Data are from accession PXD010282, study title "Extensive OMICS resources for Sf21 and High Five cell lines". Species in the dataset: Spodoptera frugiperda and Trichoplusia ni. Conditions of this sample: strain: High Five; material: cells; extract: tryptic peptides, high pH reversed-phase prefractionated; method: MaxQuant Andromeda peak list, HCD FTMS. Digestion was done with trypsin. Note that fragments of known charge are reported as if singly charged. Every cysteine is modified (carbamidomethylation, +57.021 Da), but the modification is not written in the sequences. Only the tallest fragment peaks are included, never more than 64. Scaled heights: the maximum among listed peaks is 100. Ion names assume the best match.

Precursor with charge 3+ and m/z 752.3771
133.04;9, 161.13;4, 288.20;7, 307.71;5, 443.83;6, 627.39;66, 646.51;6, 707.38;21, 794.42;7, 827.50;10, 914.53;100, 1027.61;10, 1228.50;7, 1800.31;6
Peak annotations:
288.20  y2+ +LR
627.39  y5+ +PLE
827.50  y7+ +SL
914.53  y8+ +S
1027.61  y9+ +I
707.38  b6+
794.42  b7+ +S
1228.50  b10+ +CNC
133.04  Imm-C(cam)
Rank 1: LEHLDVSCNCISSLPLELR, probability 90%
Modifications: only the fixed ones
Elemental formula: C95H159N27O32S2
Theoretical neutral mass: 2254.1086 Da
Precursor error: +0.4 ppm
Backbone bonds with an ion: 7 of 18
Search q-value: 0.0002
Residues the ladder does not order: L1-V6, C8-C10, S13-L14, P15-E17, L18-R19